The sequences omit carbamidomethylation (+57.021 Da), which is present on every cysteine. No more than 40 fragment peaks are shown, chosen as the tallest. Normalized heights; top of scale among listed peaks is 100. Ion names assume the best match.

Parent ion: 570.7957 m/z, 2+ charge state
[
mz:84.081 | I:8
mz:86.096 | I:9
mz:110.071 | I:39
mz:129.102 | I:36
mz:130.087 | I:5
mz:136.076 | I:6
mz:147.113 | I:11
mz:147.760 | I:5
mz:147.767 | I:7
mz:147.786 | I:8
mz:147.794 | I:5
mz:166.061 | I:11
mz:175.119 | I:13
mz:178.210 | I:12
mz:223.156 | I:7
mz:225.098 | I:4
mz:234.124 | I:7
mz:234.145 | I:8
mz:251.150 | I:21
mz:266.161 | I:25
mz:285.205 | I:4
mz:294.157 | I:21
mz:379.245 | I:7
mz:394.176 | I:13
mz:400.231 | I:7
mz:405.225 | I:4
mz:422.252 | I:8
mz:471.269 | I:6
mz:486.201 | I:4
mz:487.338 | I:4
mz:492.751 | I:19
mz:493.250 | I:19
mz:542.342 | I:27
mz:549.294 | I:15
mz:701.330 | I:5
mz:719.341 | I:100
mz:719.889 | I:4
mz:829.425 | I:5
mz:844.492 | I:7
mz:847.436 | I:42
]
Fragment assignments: 84.081 imm(K-NH3); 129.102 y1-H2O; 130.087 y1-NH3; 147.113 y1; 405.225 y6 2+; 422.252 y3; 701.330 b6-H2O; 719.341 b6; 829.425 b7-H2O; 847.436 b7
Suggested sequence: (ac)-STTQMKKM(ox)K
Estimated confidence: high
Competing matches: -
Precursor error: +7.9 ppm
Intensity explained: 40%
Cleavages seen: 4 of 8
Order taken from the database: S1-T3, Q4-K6

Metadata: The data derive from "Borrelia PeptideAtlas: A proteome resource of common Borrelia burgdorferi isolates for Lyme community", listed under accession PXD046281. Material from Borreliella burgdorferi was analysed. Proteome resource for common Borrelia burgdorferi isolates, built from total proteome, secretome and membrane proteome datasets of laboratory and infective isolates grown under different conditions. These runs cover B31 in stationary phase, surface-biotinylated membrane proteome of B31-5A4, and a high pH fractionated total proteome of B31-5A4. Conditions of this sample: run type: fraction series; strain: B31-5A4; extract: total proteome, high pH reversed-phase fractionation; fraction: fraction 13.